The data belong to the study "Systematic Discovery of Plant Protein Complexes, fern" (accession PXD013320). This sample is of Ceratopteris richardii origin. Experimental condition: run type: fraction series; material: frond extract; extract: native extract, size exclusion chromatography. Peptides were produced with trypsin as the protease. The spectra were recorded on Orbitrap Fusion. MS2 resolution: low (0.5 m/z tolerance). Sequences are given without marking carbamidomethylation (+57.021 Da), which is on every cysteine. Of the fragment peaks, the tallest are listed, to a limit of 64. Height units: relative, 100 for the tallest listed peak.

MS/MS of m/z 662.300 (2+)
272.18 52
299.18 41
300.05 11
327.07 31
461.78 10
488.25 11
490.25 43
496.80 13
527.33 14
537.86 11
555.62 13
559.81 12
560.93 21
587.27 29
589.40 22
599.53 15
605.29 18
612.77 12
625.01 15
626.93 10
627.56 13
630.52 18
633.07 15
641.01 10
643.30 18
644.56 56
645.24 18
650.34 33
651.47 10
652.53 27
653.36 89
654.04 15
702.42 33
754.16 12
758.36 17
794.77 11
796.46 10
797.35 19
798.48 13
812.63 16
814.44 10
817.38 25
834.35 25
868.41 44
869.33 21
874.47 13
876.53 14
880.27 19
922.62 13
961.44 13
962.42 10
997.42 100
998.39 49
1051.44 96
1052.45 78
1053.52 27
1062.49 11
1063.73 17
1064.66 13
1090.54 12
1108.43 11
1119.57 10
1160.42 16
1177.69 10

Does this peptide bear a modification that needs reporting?
No.

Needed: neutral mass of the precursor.
1322.585 Da [(m/z − 1.00728) × 2].

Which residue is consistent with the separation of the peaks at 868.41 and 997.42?
The difference is 129.01, which corresponds to glutamate (E), residue mass 129.04.

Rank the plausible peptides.
- YYEAENMYLK, 99%

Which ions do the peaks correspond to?
797.35 = y6; 868.41 = y7; 997.42 = y8; 327.07 = b2; 527.33 = b4; 299.18 = a2; 1160.42 = y9 or b9-17; 653.36 = precursor-18^2+; 869.33 = y7 13C; 998.39 = y8 13C